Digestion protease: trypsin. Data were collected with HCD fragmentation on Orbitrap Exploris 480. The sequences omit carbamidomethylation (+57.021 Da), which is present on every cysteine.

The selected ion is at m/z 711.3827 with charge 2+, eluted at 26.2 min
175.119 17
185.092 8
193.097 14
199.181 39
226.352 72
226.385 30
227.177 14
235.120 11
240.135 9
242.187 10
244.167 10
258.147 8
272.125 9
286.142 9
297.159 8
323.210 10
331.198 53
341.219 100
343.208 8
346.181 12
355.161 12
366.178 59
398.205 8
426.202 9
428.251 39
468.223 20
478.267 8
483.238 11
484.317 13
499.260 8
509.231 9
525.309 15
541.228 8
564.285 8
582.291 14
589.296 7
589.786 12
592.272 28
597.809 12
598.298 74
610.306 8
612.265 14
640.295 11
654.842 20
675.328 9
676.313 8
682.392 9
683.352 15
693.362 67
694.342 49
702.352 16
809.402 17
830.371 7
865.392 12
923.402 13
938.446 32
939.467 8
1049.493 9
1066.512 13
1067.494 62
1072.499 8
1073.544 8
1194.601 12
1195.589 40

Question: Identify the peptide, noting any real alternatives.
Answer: LLKEETETFPSK, probability 99%

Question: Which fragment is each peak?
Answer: 331.198: y3; 478.267: y4; 809.402: y7; 938.446: y8; 1067.494: y9; 1195.589: y10; 598.298: y10++; 654.842: y11++; 227.177: b2; 484.317: b4; 1049.493: y9-H2O; 589.296: y10-H2O++; 589.786: y10-NH3++; 1073.544: b9-H2O; 199.181: a2

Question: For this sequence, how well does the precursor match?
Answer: Compared with the calculated m/z (711.3798), the error amounts to +4.1 ppm.